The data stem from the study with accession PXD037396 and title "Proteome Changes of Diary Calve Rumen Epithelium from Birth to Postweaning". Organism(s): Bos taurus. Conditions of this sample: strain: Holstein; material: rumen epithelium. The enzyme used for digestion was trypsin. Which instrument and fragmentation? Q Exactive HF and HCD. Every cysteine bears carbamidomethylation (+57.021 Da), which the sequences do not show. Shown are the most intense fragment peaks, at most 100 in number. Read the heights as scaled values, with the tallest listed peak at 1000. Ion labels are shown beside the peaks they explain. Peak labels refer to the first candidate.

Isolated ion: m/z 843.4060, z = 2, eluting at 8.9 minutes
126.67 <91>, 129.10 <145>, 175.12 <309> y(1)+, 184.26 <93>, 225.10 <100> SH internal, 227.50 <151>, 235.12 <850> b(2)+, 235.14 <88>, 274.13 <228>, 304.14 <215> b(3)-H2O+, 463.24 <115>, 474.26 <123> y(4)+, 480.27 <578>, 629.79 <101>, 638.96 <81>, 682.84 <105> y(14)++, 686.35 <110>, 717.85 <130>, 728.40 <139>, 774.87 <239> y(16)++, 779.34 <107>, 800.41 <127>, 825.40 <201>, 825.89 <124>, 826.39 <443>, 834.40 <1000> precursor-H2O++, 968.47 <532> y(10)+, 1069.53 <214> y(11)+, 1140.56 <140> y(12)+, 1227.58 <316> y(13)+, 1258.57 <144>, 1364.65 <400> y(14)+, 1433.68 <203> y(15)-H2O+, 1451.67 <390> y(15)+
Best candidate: HPSHSATPAGPGDEVAR
Probability correct: 99%
Modified residues: none | Molecular formula: C70H108N24O25 | Calculated monoisotopic mass: 1684.7917 Da | Precursor mass error: +3.4 ppm | Matched intensity: 62% | Protein match: Arfaptin-2 (ARFIP2, Q3ZCL5) | Location: 70-86 | Precursor neutral mass: 1684.797 Da | Residues whose order the peaks leave open: P8-D13, E14-A16